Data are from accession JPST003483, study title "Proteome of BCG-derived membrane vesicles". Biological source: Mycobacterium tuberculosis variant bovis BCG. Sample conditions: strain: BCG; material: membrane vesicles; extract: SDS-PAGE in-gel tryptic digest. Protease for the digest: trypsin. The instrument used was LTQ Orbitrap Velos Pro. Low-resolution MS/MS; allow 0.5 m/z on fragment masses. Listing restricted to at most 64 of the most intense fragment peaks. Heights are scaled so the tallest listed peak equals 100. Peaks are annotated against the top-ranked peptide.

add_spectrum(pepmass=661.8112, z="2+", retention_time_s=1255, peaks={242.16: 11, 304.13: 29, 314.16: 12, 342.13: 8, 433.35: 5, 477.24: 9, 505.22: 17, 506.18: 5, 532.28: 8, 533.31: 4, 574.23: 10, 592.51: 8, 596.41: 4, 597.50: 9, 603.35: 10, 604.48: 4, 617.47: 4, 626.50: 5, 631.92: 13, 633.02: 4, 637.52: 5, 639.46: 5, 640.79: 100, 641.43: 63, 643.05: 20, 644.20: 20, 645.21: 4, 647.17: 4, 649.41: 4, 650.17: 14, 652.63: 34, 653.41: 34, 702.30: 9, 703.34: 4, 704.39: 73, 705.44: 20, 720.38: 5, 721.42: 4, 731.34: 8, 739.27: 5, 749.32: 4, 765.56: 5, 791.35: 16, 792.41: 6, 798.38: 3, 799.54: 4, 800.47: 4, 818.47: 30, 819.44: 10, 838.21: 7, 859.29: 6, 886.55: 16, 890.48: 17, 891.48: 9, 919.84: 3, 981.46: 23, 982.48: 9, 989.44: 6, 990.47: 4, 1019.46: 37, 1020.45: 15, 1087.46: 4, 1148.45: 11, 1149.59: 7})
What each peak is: 304.13 = y2 | 433.35 = y3 | 532.28 = y4 | 603.35 = y5 | 731.34 = y6 | 818.47 = y7 | 981.46 = y8 | 342.13 = b2 | 505.22 = b3 | 720.38 = b5 | 791.35 = b6 | 890.48 = b7 | 1019.46 = b8 | 1148.45 = b9 | 574.23 = b4-H2O | 702.30 = b5-H2O | 314.16 = a2 | 477.24 = a3 | 652.63 = precursor-H2O++ | 506.18 = b3 13C | 533.31 = y4 13C | 604.48 = y5 13C | 792.41 = b6 13C | 819.44 = y7 13C | 891.48 = b7 13C | 982.48 = y8 13C | 1020.45 = b8 13C | 1149.59 = b9 13C
Possible sequences:
  (+57.02)-HFYSQAVEER 50%
  H(+57.02)FYSQAVEER 20%
The doubt is over which residue is modified.